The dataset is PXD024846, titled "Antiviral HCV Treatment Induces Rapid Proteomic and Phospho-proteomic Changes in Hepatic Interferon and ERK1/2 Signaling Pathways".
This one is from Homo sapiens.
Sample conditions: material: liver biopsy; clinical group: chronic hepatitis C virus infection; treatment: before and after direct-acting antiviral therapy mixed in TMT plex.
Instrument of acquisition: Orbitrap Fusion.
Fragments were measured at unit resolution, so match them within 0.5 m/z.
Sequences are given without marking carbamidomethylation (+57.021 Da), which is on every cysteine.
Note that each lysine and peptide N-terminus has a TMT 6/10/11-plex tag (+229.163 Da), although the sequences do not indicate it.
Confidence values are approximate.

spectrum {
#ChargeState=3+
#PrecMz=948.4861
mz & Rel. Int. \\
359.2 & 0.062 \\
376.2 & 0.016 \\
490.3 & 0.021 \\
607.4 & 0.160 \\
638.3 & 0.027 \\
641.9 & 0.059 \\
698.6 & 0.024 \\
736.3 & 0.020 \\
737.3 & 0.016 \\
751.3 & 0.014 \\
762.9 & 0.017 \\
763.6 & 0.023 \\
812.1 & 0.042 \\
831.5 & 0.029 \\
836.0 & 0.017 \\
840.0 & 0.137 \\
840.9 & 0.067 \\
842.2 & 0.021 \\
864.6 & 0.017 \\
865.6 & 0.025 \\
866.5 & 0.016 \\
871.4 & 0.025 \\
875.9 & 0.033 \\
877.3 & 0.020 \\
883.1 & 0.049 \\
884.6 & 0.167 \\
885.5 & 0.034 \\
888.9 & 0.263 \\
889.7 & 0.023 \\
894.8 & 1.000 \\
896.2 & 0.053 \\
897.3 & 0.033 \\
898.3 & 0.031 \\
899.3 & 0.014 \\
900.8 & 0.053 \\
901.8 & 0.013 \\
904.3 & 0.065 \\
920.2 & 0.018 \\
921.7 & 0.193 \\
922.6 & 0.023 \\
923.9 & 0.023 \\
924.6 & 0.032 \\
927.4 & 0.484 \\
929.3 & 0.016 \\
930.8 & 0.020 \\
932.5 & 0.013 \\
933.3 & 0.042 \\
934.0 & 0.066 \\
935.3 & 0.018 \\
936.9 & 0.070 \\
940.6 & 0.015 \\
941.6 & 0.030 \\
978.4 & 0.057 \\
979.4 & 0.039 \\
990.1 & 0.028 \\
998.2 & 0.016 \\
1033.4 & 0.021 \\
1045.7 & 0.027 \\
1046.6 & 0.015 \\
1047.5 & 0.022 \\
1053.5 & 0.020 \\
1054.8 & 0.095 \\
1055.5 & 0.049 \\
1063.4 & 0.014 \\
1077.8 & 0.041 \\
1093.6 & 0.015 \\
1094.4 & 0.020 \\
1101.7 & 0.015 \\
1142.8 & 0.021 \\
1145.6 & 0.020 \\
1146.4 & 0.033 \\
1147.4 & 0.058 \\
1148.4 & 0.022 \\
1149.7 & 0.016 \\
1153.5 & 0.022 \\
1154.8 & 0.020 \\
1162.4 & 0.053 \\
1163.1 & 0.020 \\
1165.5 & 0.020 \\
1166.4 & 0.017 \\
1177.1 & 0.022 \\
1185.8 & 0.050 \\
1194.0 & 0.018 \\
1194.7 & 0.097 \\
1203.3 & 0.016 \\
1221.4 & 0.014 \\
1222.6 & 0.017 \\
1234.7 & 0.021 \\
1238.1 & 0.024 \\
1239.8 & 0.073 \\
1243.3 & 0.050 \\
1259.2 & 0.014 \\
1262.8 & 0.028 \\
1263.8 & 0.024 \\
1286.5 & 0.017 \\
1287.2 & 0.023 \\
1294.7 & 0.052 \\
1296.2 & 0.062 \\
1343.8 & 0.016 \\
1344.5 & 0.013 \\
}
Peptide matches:
1. EPATLKDS[Phospho]LEQDLNNM[Oxidation]NK | fairly high, 95%
Modified residues: phosphorylation on S8 and oxidation on M16 | Chemical formula: C109[13C]12H203N27[15N]3O43PS | Calculated mass: 2842.4392 Da | Error: -1.0 ppm | Backbone bonds with an ion: 6 of 17 | From protein: Apolipoprotein A-V (APOA5, Q6Q788) | Residues: 52-69 | Taxon: Homo sapiens | Order taken from the database: A3-D7, S8-D12, N14-M16, N17-K18
Interpreted peaks: b12-H3PO4++ 884.6; b7++ 607.4; y16++ 1194.7; b8-H3PO4++ 641.9; y6 978.4; y17++ 1243.3; y6 13C 979.4; b13++ 990.1; y5 865.6; b9-H3PO4++ 698.6; y2 490.3; y5 13C 866.5